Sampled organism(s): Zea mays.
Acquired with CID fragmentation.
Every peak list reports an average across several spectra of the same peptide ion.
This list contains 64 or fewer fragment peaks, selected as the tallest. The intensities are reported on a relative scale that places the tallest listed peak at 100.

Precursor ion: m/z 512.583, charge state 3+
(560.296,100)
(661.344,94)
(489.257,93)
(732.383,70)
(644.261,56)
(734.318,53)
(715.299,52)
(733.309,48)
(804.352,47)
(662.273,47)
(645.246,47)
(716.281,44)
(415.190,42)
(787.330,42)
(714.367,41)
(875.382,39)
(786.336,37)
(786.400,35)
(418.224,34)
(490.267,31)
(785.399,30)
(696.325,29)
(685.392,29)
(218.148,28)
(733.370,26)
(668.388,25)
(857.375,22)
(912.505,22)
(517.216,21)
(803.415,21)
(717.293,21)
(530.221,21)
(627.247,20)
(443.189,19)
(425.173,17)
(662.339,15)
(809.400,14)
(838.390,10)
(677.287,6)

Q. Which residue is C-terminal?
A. Lysine, K.

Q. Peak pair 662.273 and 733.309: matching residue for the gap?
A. The gap is 71.036, which matches alanine (A), residue mass 71.037.

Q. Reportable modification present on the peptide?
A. No, there is none to report.

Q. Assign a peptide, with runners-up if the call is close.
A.
1) QPSFSDAAATAAAEAK (almost certain, 99%)

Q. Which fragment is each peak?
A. y6+ = 560.296, y7+ = 661.344, y5+ = 489.257, y8+ = 732.383, b6-H2O+ = 644.261, b7-H2O+ = 715.299, b7+ = 733.309, b8+ = 804.352, b6+ = 662.273, b6-NH3+ = 645.246, b7-NH3+ = 716.281, y8-H2O+ = 714.367, b9+ = 875.382, b8-H2O+ = 786.336, y9-NH3+ = 786.400, y4+ = 418.224, y5+ M+1 = 490.267, y9-H2O+ = 785.399, y2+ = 218.148, b9-H2O+ = 857.375, y9+ = 803.415, b7-NH3+ M+1 = 717.293, b5-NH3+ = 530.221, b4-NH3+ = 443.189, y7+ M+1 = 662.339